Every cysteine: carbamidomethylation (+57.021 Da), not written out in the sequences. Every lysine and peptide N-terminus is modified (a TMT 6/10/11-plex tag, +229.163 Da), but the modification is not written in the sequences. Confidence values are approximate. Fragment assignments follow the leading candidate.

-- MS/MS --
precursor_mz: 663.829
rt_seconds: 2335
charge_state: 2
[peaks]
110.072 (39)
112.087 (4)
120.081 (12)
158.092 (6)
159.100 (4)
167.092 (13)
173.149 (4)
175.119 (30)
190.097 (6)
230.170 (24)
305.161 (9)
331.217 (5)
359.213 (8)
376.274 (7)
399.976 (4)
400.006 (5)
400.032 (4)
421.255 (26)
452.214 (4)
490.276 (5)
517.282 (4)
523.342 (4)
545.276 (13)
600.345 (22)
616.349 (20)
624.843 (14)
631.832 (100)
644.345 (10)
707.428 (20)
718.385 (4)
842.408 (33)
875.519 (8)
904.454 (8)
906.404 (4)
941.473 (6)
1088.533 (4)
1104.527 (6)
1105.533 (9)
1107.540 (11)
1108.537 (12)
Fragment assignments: 112.087 -> immonium R-17, 120.081 -> immonium F, 158.092 -> y1-17, 175.119 -> y1, 230.170 -> tag ion, 305.161 -> y2-17, 331.217 -> a1, 359.213 -> b1, 421.255 -> y3, 517.282 -> a3, 545.276 -> b3, 616.349 -> a4, 631.832 -> prec-64^2, 644.345 -> b4, 718.385 -> y6-64, 842.408 -> b6-64, 904.454 -> y8-64, 906.404 -> b6, 941.473 -> b7-64
Sequences that fit:
1. EGEVM(+15.99)DVFR: confident
Chemical formula: C54[13C]4H92N13[15N]O19S | Theoretical neutral mass: 1325.6488 Da | Explained intensity: 62% | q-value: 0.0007 | From protein: IKAROS family zinc finger 3 (Ikzf3, D3ZSW3) | Protein positions: 445-453 | Protein's organism: Rattus norvegicus | Measured neutral mass: 1325.643 Da | Order not fixed by the main ion series: G2-E3, M5-D6, V7-F8

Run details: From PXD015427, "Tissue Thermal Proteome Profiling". The sample material stems from Rattus norvegicus. Digestion of the proteins employed trypsin. Spectra were recorded on Q Exactive using HCD fragmentation.